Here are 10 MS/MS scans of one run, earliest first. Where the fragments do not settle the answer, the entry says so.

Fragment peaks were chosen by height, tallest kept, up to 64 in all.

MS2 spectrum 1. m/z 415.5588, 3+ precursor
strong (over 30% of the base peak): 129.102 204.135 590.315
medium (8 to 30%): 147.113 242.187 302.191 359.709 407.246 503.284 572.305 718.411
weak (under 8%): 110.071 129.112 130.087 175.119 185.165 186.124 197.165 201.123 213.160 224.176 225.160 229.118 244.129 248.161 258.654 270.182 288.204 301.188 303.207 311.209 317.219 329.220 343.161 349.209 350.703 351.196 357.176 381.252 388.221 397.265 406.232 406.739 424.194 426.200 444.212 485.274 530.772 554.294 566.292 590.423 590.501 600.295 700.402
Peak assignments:
- 566.29: y(10)++
- 175.12: y(1)+
- 129.11: imm(R)
- 530.77: y(9)++
Sequence: IAEENAAKDKR (prob. 40%)

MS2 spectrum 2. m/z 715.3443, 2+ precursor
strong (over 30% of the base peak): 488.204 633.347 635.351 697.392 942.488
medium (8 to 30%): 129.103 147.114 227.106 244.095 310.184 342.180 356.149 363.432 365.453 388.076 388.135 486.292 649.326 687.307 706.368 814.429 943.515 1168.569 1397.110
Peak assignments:
- 942.49: b(8)+
- 488.20: y(4)+
- 244.10: y(2)-H2O+
- 649.33: b(11)++
- 814.43: b(7)+
- 1168.57: b(10)+
Sequence: KPKETTEQPEEN (prob. 90%)
Modified residues: none; Calculated mass: 1428.6733 Da; Intensity explained: 24%; Cleavages seen: 4 of 11

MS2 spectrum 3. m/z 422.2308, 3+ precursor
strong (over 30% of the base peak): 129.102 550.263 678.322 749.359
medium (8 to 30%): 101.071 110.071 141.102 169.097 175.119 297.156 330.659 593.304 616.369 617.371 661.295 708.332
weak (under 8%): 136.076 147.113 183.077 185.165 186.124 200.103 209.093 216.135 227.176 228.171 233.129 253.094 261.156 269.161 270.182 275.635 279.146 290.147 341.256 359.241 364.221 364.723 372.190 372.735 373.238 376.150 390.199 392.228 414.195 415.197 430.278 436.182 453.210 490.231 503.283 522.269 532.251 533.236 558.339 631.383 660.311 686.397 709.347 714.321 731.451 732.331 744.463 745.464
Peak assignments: none
Sequence: no peptide assigned

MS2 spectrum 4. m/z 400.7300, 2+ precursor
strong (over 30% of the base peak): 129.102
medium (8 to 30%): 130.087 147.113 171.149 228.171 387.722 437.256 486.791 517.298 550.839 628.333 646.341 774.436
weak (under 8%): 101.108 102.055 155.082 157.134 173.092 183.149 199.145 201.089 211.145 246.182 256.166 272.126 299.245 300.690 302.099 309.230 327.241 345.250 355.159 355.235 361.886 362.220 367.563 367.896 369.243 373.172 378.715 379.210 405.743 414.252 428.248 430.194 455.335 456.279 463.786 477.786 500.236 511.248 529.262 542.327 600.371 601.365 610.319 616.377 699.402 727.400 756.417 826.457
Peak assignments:
- 129.10: y(1)-H2O+
- 147.11: y(1)+
- 130.09: y(1)-NH3+
- 600.37: y(6)+
- 246.18: y(2)+
- 345.25: y(3)+
- 300.69: y(6)++
- 173.09: a(2)+
- 102.06: imm(E)
- 101.11: imm(K)
- 355.16: b(4)+
- 201.09: b(2)+
Sequence: AEPGTVVK (prob. 85%)
Modified residues: none; Calculated mass: 799.4440 Da; Intensity explained: 40%; Cleavages seen: 5 of 7
Probable second peptide in the scan: VKVVKEGDVVK (3+), giving b(2)+ 228.17, b(3)+ 327.24, y(5)+ 517.30, y(6)+ 646.34, y(7)+ 774.44

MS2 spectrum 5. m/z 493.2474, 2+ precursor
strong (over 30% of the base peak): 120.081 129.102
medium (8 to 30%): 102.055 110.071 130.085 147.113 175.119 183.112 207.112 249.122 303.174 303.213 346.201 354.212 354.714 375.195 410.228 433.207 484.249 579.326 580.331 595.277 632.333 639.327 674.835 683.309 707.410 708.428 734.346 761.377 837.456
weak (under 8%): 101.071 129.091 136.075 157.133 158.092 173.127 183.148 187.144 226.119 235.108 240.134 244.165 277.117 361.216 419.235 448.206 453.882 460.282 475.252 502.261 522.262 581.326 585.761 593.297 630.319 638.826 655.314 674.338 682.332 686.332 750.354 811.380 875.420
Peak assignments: none
Sequence: no reliable match

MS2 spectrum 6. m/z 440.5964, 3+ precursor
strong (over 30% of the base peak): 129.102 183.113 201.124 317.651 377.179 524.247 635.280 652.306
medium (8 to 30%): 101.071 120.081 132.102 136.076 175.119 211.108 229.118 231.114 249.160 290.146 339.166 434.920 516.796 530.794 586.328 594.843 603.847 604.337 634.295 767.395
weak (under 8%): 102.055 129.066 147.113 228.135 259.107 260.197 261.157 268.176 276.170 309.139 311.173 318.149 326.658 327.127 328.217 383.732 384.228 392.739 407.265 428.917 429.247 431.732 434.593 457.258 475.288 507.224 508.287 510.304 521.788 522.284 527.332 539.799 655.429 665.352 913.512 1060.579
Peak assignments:
- 129.10: y(1)-H2O+
- 434.92: precursor-NH3+++
- 530.79: b(9)++
- 120.08: imm(F)
- 527.33: b(5)+
- 457.26: b(8)++
- 913.51: b(8)+
- 1060.58: b(9)+
- 383.73: b(7)-H2O++
- 102.06: imm(E)
- 147.11: y(1)+
- 392.74: b(7)++
- 434.59: precursor-H2O+++
- 522.28: b(9)-NH3++
- 260.20: y(2)+
- 521.79: b(9)-H2O++
- 384.23: b(7)-NH3++
- 407.27: y(3)+
Sequence: SGRLISK[+42.0106]EFLK (prob. 85%)
Modified residues: acetylation on K7; Calculated mass: 1318.7609 Da; Intensity explained: 16%; Cleavages seen: 5 of 10

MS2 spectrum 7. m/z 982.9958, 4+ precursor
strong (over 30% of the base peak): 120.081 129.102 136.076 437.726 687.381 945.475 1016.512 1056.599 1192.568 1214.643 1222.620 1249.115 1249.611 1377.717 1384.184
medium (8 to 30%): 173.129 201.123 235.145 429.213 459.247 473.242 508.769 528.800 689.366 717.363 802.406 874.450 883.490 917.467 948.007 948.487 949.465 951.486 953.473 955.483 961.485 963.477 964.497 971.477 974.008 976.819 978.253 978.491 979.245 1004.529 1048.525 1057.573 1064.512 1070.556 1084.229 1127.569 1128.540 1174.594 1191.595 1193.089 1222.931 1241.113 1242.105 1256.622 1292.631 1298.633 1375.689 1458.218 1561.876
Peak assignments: none
Sequence: no peptide assigned

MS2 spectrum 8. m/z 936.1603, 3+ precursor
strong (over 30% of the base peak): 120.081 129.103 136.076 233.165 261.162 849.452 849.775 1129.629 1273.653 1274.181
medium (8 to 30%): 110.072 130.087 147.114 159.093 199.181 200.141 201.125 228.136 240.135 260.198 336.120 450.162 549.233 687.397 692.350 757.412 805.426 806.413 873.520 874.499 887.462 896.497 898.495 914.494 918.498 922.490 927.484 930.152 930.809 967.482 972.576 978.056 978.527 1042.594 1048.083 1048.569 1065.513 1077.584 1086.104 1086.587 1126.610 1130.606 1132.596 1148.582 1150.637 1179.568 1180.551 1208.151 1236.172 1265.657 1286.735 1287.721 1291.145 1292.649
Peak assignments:
- 136.08: imm(Y)
- 1129.63: y(19)++
- 450.16: b(4)+
- 930.15: precursor-H2O+++
- 201.13: y(2)-H2O+
- 549.23: b(5)+
- 918.50: y(8)+
- 805.43: y(7)+
- 336.12: b(3)+
- 687.40: y(12)++
- 1132.60: y(10)+
- 1236.17: y(21)++
- 1048.08: y(18)++
- 692.35: y(6)+
Sequence: DGYNVYYTLSKELKDVLITKEDIS (prob. 90%)
Modified residues: none; Calculated mass: 2805.4324 Da; Intensity explained: 22%; Cleavages seen: 9 of 23

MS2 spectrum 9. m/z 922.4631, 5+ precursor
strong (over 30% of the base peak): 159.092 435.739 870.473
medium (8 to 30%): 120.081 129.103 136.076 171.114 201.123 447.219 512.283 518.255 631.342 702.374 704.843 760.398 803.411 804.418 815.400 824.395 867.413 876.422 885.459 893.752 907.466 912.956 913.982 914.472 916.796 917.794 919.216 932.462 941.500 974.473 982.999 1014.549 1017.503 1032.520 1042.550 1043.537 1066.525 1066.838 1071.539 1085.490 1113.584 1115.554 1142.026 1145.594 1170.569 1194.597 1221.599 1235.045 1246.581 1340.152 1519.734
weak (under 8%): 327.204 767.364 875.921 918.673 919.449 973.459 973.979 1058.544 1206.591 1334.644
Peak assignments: none
Sequence: no peptide assigned

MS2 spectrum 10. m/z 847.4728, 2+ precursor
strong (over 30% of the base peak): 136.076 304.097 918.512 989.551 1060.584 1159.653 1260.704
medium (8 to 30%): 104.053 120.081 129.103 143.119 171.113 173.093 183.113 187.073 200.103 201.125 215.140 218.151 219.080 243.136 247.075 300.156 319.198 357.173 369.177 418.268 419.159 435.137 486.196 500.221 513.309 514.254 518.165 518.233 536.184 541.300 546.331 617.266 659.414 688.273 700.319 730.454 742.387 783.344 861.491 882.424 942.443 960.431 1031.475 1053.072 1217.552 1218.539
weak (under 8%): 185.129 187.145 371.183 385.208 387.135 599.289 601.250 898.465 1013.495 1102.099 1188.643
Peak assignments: none
Sequence: no peptide assigned
Several fragments fit a peptide of similar m/z: DMGMTVAAGMAIQVTAK (2+), giving y(2)+ 218.15, b(2)+ 247.08, b(3)+ 304.10, y(3)+ 319.20, y(4)+ 418.27, b(4)+ 435.14, b(5)+ 536.18, y(8)+ 861.49, y(9)+ 918.51, y(10)+ 989.55, y(11)+ 1060.58, y(12)+ 1159.65, y(13)+ 1260.70

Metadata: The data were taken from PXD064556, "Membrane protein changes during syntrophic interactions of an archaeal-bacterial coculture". The study covers Nitratidesulfovibrio vulgaris str. Hildenborough and Methanococcus maripaludis S2. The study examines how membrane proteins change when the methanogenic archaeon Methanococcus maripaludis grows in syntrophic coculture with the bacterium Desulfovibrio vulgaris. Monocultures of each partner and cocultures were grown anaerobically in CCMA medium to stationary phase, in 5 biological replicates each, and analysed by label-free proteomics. The sample: treatment: monoculture; material: whole cells; medium: CCMA medium, anaerobic, 37 °C; time: stationary phase. The protease used was trypsin. Precursors were fragmented using HCD; instrument: Orbitrap Exploris 480.